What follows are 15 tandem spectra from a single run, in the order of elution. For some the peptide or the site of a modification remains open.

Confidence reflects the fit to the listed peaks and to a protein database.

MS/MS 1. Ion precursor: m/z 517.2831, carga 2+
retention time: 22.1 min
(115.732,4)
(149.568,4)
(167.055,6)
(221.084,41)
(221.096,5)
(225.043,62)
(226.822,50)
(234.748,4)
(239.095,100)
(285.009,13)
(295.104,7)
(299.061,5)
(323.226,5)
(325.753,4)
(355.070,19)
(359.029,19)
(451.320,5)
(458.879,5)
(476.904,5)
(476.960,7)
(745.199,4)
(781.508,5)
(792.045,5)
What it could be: no peptide assigned

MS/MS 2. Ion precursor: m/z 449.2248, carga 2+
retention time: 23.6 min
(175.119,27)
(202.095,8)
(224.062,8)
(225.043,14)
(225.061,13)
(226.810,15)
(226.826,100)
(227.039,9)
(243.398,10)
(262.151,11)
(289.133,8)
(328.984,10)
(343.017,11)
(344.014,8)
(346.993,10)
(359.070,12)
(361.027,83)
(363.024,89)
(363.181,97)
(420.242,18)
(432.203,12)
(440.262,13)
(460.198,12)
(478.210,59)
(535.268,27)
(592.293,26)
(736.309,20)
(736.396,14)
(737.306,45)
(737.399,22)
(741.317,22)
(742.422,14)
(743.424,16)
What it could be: no reliable match

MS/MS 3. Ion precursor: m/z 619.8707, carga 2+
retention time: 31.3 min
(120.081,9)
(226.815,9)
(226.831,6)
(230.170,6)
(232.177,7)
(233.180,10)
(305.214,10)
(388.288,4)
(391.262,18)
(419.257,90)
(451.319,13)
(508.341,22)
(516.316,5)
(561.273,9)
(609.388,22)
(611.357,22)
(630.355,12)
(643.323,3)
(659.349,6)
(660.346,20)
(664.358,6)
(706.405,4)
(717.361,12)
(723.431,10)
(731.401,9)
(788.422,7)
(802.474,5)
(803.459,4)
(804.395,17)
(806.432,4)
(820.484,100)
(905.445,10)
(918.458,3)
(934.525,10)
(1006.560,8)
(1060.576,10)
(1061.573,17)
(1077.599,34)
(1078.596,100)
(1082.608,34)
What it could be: not identified

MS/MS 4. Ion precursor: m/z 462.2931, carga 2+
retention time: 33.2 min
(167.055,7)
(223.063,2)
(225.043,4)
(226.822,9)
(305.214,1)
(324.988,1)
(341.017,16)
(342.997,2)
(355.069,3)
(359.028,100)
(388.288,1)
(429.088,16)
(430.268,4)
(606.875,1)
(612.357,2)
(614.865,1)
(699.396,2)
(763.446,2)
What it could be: none found

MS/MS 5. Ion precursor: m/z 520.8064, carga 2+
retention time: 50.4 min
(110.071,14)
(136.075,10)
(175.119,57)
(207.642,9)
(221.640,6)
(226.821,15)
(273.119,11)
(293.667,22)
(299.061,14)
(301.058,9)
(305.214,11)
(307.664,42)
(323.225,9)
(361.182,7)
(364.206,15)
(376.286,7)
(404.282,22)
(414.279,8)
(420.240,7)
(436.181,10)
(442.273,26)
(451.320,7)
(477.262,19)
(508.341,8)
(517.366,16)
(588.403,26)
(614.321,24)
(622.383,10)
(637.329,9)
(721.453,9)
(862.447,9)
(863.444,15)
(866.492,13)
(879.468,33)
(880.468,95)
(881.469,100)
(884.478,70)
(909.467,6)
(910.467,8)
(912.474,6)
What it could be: unidentified

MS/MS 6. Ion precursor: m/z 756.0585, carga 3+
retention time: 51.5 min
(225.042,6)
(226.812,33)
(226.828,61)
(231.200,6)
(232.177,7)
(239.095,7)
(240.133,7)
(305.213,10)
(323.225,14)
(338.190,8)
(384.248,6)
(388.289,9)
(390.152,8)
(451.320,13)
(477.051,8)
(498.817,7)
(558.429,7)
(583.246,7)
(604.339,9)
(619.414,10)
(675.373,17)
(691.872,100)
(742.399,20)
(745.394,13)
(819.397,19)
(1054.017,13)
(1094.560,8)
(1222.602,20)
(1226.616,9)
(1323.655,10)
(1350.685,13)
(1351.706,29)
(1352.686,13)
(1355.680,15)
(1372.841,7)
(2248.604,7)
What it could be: no peptide assigned

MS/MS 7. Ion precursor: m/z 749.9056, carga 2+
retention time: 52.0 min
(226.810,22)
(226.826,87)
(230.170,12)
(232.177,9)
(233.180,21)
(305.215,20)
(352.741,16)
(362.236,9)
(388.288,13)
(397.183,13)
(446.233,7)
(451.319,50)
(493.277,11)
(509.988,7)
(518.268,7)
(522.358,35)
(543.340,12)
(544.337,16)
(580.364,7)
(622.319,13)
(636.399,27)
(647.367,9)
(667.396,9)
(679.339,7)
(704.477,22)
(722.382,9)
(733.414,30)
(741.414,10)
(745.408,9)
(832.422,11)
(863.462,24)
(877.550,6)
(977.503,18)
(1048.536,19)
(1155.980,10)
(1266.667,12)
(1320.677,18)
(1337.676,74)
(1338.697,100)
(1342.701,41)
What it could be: unassigned
Several fragments fit a peptide of similar m/z: [TMTpro]-GMEGAINAK[TMTpro] [z=2] - 451.319 y(1), 493.277 b(2), 522.358 y(2), 622.319 b(3), 636.399 y(3), 679.339 b(4), 863.462 b(6), 977.503 b(7), 1048.536 b(8)

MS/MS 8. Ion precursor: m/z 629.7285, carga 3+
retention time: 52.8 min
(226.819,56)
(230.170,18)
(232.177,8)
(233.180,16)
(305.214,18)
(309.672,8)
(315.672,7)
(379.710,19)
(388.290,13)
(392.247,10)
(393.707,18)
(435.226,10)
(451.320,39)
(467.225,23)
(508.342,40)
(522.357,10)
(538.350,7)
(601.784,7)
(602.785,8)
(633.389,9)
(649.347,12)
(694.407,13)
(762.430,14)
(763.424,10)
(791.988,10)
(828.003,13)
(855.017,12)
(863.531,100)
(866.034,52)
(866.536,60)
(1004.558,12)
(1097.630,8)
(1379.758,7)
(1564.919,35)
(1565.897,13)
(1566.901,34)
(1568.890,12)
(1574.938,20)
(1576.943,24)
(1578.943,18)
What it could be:
  [TMTpro]-SELQELK[TMTpro]K[TMTpro], moderate, 70%
  other, very low, 30%
Identified fragments:
(226.819,56) = unknown
(230.170,18) = unknown
(232.177,8) = unknown
(233.180,16) = unknown
(305.214,18) = whole tag
(309.672,8) = unknown
(315.672,7) = unknown
(379.710,19) = unknown
(388.290,13) = unknown
(392.247,10) = b(1)
(393.707,18) = unknown
(435.226,10) = unknown
(451.320,39) = y(1)
(467.225,23) = unknown
(508.342,40) = unknown
(522.357,10) = unknown
(538.350,7) = unknown
(601.784,7) = unknown
(602.785,8) = unknown
(633.389,9) = unknown
(649.347,12) = unknown
(694.407,13) = unknown
(762.430,14) = b(4)
(763.424,10) = unknown
(791.988,10) = unknown
(828.003,13) = unknown
(855.017,12) = unknown
(863.531,100) = unknown
(866.034,52) = unknown
(866.536,60) = unknown
(1004.558,12) = b(6)
(1097.630,8) = unknown
(1379.758,7) = unknown
(1564.919,35) = unknown
(1565.897,13) = unknown
(1566.901,34) = unknown
(1568.890,12) = unknown
(1574.938,20) = unknown
(1576.943,24) = unknown
(1578.943,18) = unknown

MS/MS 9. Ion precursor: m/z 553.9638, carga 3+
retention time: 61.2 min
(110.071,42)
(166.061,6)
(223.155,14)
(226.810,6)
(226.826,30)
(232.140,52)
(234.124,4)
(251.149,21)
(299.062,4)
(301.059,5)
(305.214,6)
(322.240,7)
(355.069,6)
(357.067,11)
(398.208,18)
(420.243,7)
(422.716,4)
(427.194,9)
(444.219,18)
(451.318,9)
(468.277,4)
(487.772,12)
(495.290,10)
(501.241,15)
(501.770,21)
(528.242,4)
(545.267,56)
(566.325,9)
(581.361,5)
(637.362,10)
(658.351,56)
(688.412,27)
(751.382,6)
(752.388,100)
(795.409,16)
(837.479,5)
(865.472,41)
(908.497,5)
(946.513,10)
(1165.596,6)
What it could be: not identified

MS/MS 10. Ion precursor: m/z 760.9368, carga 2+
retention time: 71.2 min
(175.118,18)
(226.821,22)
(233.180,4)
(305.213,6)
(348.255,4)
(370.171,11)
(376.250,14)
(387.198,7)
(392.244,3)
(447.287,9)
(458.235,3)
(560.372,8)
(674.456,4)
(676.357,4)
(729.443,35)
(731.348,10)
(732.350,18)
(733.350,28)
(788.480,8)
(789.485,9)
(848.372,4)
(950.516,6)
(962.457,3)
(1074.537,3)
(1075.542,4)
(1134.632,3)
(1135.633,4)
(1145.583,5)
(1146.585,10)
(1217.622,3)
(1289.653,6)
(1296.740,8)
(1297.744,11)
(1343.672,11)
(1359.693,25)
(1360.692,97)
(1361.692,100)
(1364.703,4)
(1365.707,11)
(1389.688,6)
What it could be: unidentified
Several fragments fit a peptide of similar m/z: [TMTpro]-AALIDC[Carbamidomethyl]LAPDR [z=2] - 175.118 y(1), 387.198 y(3), 447.287 b(2), 458.235 y(4), 560.372 b(3), 731.348 y(6), 788.480 b(5)

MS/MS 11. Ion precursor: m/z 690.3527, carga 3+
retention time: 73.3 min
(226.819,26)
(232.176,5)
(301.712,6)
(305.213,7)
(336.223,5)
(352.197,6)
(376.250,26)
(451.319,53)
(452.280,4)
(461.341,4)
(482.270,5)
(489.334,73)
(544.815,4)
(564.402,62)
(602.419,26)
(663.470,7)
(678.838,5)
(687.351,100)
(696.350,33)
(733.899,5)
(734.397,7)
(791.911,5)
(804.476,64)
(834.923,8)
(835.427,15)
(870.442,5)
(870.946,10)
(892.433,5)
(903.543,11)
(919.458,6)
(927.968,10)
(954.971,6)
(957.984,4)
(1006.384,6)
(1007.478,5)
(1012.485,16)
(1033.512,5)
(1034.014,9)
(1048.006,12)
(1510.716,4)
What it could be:
  [TMTpro]-FEDPRLDSFMASPPR, moderate, 65%
  other, very low, 35%
Identified fragments:
(226.819,26) = unknown
(232.176,5) = unknown
(301.712,6) = unknown
(305.213,7) = whole tag
(336.223,5) = unknown
(352.197,6) = y(3)-NH3
(376.250,26) = unknown
(451.319,53) = unknown
(452.280,4) = b(1)
(461.341,4) = unknown
(482.270,5) = int DPRL
(489.334,73) = unknown
(544.815,4) = unknown
(564.402,62) = unknown
(602.419,26) = unknown
(663.470,7) = unknown
(678.838,5) = y(12)-NH3^2+
(687.351,100) = y(12)^2+
(696.350,33) = b(3)
(733.899,5) = unknown
(734.397,7) = unknown
(791.911,5) = unknown
(804.476,64) = unknown
(834.923,8) = unknown
(835.427,15) = unknown
(870.442,5) = unknown
(870.946,10) = unknown
(892.433,5) = y(8)
(903.543,11) = unknown
(919.458,6) = unknown
(927.968,10) = unknown
(954.971,6) = unknown
(957.984,4) = unknown
(1006.384,6) = unknown
(1007.478,5) = unknown
(1012.485,16) = unknown
(1033.512,5) = unknown
(1034.014,9) = unknown
(1048.006,12) = unknown
(1510.716,4) = unknown

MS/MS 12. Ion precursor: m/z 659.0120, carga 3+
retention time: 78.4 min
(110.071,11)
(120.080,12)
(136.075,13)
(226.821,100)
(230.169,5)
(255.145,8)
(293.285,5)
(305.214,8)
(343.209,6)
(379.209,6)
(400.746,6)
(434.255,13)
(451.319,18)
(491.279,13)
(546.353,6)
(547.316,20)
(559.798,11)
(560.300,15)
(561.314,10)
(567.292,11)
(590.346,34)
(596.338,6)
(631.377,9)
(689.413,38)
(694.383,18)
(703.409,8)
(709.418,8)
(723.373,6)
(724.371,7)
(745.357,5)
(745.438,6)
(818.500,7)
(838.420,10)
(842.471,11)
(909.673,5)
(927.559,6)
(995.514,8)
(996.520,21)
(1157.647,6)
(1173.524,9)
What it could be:
  [TMTpro]-ADVVIGDYNYAFAPR, very high, 98%
Molecular formula: C85[13C]7H136N20[15N]2O26
Backbone bonds with an ion: 8 of 14
Identified fragments:
(110.071,11) = unknown
(120.080,12) = F immonium
(136.075,13) = Y immonium
(226.821,100) = unknown
(230.169,5) = unknown
(255.145,8) = y(2)-NH3
(293.285,5) = unknown
(305.214,8) = whole tag
(343.209,6) = y(3)
(379.209,6) = unknown
(400.746,6) = unknown
(434.255,13) = unknown
(451.319,18) = unknown
(491.279,13) = b(2)
(546.353,6) = unknown
(547.316,20) = unknown
(559.798,11) = unknown
(560.300,15) = unknown
(561.314,10) = y(5)
(567.292,11) = unknown
(590.346,34) = b(3)
(596.338,6) = unknown
(631.377,9) = unknown
(689.413,38) = b(4)
(694.383,18) = unknown
(703.409,8) = unknown
(709.418,8) = unknown
(723.373,6) = unknown
(724.371,7) = y(6)
(745.357,5) = unknown
(745.438,6) = unknown
(818.500,7) = unknown
(838.420,10) = y(7)
(842.471,11) = unknown
(909.673,5) = unknown
(927.559,6) = unknown
(995.514,8) = unknown
(996.520,21) = unknown
(1157.647,6) = unknown
(1173.524,9) = y(10)

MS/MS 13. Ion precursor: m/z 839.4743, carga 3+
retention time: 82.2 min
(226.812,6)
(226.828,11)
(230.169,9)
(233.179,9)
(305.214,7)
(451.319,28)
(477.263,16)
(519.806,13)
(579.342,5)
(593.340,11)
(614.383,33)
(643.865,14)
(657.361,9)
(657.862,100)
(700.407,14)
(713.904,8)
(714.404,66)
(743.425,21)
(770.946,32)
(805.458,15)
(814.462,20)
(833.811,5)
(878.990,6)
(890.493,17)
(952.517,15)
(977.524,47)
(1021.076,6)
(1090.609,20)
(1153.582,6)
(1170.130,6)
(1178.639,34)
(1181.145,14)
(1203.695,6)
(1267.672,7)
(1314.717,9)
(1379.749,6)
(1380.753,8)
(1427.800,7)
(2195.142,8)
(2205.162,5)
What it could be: none found

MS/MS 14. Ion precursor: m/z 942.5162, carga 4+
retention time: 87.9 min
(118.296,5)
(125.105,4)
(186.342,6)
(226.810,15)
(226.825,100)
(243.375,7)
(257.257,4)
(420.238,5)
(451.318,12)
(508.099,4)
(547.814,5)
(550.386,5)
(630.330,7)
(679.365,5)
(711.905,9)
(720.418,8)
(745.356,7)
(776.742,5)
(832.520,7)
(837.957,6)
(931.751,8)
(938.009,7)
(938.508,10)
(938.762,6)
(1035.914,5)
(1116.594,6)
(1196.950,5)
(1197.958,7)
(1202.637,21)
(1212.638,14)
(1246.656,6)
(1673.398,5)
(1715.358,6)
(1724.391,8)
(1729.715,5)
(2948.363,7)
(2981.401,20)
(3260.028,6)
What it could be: no confident match

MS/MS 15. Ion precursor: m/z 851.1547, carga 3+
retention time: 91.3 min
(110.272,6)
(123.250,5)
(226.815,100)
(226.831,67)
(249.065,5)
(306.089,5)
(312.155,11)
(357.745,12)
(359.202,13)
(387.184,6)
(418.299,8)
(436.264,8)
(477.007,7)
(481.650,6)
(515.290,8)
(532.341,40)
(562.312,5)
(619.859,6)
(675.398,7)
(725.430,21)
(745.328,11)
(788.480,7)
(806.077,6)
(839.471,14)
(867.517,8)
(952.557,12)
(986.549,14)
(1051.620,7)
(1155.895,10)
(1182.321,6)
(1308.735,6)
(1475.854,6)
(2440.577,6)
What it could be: unidentified

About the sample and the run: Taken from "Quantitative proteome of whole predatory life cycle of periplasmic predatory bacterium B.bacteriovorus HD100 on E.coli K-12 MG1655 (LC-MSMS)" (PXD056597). In terms of species, the sample is from Bdellovibrio bacteriovorus HD100. The sample: strain: HD100 and K-12 MG1655; material: cell pellet; genotype: wild type; medium: Ca/HEPES buffer. Digestion: trypsin. Instrument of acquisition: Orbitrap Fusion Lumos.